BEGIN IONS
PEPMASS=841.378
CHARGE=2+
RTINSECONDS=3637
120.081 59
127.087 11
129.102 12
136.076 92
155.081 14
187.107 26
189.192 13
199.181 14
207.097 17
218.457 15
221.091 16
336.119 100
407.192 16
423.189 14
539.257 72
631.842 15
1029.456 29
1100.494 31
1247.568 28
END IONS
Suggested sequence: YGDVFAFEVDGYGSR
Estimated probability: 90%
Next best: none found
Modified residues: none | Chemical formula: C77H104N18O25 | Matched intensity: 72% | Cleavages seen: 6 of 14 | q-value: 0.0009
Fragment matches: [(120.081, "imm. F"), (136.076, "imm. Y"), (221.091, "b2"), (336.119, "b3"), (539.257, "y5"), (1029.456, "y9"), (1100.494, "y10"), (1247.568, "y11")]

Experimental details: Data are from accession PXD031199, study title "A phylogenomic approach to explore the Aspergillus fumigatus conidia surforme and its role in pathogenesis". Sample details: material: conidial surface peptides (trypsin shaving); medium: potato dextrose agar. The peptides result from digestion with trypsin. The measurements were made on Q Exactive HF.